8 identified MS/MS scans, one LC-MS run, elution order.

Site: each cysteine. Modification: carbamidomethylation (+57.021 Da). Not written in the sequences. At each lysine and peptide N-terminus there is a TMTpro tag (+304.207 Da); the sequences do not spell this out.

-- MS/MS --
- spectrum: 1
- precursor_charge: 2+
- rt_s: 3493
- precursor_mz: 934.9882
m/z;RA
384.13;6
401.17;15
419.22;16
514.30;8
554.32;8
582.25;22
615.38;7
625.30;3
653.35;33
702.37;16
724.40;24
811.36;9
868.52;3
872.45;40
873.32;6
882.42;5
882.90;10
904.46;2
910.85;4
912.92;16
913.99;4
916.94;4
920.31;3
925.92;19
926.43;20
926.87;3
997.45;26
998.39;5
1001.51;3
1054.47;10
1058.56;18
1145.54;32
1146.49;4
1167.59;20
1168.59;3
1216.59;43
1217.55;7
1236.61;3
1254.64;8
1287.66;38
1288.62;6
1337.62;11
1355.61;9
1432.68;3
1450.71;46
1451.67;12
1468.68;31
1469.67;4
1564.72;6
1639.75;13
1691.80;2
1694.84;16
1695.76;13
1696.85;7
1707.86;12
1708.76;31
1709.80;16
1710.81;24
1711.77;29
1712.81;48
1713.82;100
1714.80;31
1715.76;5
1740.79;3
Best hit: NYAASGEGISTLPER (99%)
PTMs: only the fixed ones
Bond coverage: 13 of 14
Residues whose order the peaks leave open: P13-E14
Annotated peaks:
mz,ion
384.13,y3-NH3
401.17,y3
419.22,b1
514.30,y4
554.32,a2
582.25,b2
615.38,y5
625.30,a3
653.35,b3
702.37,y6
724.40,b4
811.36,b5
868.52,b6
872.45,y8
873.32,y8 isotope
925.92,p-H2O++
997.45,b7
998.39,b7 isotope
1001.51,y9
1054.47,b8
1058.56,y10
1145.54,y11
1146.49,y11 isotope
1167.59,b9
1168.59,b9 isotope
1216.59,y12
1217.55,y12 isotope
1236.61,b10-H2O
1254.64,b10
1287.66,y13
1288.62,y13 isotope
1337.62,b11-H2O
1355.61,b11
1432.68,y14-H2O
1450.71,y14
1468.68,b12
1469.67,b12 isotope
1694.84,b14
1695.76,b14 isotope

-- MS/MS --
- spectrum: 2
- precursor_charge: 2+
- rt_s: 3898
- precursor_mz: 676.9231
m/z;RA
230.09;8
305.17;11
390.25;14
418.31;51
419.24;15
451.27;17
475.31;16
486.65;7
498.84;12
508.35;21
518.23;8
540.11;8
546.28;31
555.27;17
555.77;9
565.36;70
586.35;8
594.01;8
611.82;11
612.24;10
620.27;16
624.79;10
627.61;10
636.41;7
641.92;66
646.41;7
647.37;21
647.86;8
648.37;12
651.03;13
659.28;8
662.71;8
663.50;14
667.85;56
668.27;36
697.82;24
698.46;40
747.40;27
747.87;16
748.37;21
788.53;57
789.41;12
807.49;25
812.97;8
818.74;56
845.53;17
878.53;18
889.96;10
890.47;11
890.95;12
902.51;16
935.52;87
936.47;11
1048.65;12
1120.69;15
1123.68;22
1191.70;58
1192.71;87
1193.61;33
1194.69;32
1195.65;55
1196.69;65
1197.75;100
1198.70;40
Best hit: LGAELGGK (99%)
PTMs: only the fixed ones
Bond coverage: 6 of 7
Residues whose order the peaks leave open: E4-L5
Annotated peaks:
mz,ion
390.25,a1
418.31,b1
419.24,b1 isotope
451.27,y1
475.31,b2
508.35,y2
518.23,a3
546.28,b3
565.36,y3
647.37,a4
667.85,p-H2O++
788.53,b5
789.41,b5 isotope
807.49,y5
845.53,b6
878.53,y6
902.51,b7
935.52,y7
936.47,y7 isotope

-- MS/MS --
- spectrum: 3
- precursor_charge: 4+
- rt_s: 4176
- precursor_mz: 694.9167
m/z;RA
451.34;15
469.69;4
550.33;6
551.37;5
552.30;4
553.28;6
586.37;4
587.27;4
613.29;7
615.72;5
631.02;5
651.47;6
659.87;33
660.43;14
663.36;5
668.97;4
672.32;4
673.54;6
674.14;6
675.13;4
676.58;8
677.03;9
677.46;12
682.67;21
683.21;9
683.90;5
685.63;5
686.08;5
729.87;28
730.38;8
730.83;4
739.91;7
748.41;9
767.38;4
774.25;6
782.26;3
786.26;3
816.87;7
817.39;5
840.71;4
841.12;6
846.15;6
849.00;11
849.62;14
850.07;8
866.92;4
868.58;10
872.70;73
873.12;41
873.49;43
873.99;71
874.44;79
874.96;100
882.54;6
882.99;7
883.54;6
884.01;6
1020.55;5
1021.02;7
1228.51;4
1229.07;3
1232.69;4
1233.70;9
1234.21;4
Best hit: KGGSYELDLTISRPTVK (90%)
PTMs: only the fixed ones
Bond coverage: 6 of 16
Residues whose order the peaks leave open: G2-D8, L9-R13
Annotated peaks:
mz,ion
451.34,y1
550.33,y2
651.47,y3
659.87,y9++
677.46,b13+++
729.87,b8++
748.41,y4
1020.55,y16++

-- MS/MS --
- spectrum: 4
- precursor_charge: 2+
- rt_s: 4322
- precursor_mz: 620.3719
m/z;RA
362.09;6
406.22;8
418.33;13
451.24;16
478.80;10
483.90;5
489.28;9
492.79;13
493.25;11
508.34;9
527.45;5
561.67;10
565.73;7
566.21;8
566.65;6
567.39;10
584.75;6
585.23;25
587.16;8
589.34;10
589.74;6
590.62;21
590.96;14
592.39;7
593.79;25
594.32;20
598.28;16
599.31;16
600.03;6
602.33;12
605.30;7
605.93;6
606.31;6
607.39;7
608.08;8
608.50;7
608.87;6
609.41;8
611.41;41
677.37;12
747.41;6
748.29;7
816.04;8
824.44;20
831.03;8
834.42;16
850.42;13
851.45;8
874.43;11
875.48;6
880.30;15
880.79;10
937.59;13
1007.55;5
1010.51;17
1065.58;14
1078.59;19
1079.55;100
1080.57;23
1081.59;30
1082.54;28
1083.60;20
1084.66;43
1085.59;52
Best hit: TSIAFLGAR (90%)
PTMs: only the fixed ones
Bond coverage: 6 of 8
Residues whose order the peaks leave open: I3-A4, G7-A8
Annotated peaks:
mz,ion
406.22,b1
493.25,b2
611.41,p-H2O++
677.37,b4
747.41,y7
824.44,b5
834.42,y8
937.59,b6
1065.58,b8

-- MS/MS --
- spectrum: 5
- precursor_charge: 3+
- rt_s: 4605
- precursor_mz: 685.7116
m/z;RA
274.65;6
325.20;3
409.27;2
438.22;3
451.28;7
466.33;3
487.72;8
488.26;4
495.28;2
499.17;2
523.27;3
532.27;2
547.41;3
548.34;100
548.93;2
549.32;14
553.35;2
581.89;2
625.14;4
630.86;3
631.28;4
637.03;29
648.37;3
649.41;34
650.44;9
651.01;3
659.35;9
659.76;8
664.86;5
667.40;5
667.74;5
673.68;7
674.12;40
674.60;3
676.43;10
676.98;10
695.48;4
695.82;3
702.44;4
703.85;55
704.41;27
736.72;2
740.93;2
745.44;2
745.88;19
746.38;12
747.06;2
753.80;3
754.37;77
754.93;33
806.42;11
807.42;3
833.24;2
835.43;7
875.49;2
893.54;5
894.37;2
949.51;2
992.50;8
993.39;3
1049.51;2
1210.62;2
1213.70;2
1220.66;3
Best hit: GEIAMSVGGNWTPK (99%)
PTMs: only the fixed ones
Bond coverage: 9 of 13
Residues whose order the peaks leave open: G1-M5
Annotated peaks:
mz,ion
274.65,y2++
325.20,y3++
451.28,y1
487.72,b7-H2O++
523.27,y7-H2O++
532.27,y7++
548.34,y2
649.41,y3
650.44,y3 isotope
703.85,b11++
754.37,b12++
806.42,b5
807.42,b5 isotope
835.43,y4
893.54,b6
894.37,b6 isotope
949.51,y5
992.50,b7
993.39,b7 isotope
1049.51,b8
1220.66,b10

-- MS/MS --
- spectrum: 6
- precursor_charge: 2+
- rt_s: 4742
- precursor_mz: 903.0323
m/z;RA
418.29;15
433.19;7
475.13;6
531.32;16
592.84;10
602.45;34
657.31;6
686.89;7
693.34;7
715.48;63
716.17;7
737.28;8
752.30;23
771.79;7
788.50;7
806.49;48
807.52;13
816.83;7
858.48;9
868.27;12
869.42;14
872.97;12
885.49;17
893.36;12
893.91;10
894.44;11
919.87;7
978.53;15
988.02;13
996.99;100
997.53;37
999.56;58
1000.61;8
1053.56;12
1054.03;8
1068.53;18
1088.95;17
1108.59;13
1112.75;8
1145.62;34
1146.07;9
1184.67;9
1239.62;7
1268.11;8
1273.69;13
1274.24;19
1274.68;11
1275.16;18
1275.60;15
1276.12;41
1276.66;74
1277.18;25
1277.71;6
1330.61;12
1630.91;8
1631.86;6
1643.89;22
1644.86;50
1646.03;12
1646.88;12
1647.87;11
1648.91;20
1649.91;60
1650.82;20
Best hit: KFDLFLSGNR (90%)
PTMs: only the fixed ones
Bond coverage: 5 of 9
Residues whose order the peaks leave open: F2-D3, F5-L6, S7-N9
Annotated peaks:
mz,ion
433.19,y4
686.89,b6++
693.34,y6
737.28,b1
788.50,y7-H2O
806.49,y7
807.52,y7 isotope
893.91,p-H2O++
999.56,b3
1000.61,b3 isotope
1068.53,y9
1112.75,b4
1630.91,b9
1631.86,b9 isotope

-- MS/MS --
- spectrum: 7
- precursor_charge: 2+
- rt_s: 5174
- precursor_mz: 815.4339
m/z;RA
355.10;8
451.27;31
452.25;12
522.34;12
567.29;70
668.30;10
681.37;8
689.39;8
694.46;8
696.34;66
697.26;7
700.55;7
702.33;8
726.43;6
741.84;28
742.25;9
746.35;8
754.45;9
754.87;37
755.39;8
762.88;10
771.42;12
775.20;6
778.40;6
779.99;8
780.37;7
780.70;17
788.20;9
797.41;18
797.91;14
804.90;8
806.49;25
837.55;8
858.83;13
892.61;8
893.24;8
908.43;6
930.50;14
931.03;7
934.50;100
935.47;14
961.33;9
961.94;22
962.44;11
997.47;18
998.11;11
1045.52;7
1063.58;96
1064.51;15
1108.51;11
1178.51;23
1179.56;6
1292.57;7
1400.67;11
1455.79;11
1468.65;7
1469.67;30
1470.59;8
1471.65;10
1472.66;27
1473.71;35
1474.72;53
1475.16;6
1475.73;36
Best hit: FDEPPAFLAYR (98%)
PTMs: only the fixed ones
Bond coverage: 7 of 10
Residues whose order the peaks leave open: P5-F7, L8-A9
Annotated peaks:
mz,ion
452.25,b1
522.34,y4
567.29,b2
668.30,a3
696.34,b3
697.26,b3 isotope
806.49,p-H2O++
837.55,y7
934.50,y8
935.47,y8 isotope
1045.52,y9-H2O
1063.58,y9
1064.51,y9 isotope
1108.51,b7
1178.51,y10
1179.56,y10 isotope
1292.57,b9
1455.79,b10

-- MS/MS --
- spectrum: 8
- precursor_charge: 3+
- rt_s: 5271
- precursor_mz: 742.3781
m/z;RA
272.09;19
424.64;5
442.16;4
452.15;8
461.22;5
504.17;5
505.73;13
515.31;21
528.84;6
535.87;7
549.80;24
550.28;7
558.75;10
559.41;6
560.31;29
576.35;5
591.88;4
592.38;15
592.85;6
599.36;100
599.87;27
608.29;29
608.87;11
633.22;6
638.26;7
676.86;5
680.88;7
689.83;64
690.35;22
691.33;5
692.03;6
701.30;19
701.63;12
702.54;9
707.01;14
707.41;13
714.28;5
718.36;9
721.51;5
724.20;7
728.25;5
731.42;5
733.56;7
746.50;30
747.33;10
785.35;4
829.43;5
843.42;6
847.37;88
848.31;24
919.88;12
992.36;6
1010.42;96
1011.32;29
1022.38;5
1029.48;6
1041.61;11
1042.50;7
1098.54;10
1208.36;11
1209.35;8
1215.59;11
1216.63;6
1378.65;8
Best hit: GVVWPGESVYPDFTDPR (99%)
PTMs: only the fixed ones
Bond coverage: 10 of 16
Residues whose order the peaks leave open: G1-V2, G6-E7, P11-T14, P16-R17
Annotated peaks:
mz,ion
272.09,y2
461.22,b2
505.73,y8++
515.31,b7++
549.80,b8-H2O++
558.75,b8++
560.31,b3
608.29,b9++
680.88,b10-H2O++
689.83,b10++
692.03,y12++
718.36,a4
731.42,y13-H2O++
746.50,b4
747.33,b4 isotope
829.43,y7-H2O
843.42,b5
847.37,y7
848.31,y7 isotope
919.88,b14++
992.36,y8-H2O
1010.42,y8
1011.32,y8 isotope
1029.48,b7
1098.54,b8-H2O
1215.59,b9
1216.63,b9 isotope
1378.65,b10

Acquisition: The sample was obtained from Streptomyces formicae. Conditions of this sample: material: whole-cell biomass; medium: SFM agar; time: 5 days growth. Proteolytic enzyme: trypsin. Measured on Orbitrap Eclipse (CID). Fragment masses are of low resolution, good to about 0.5 m/z.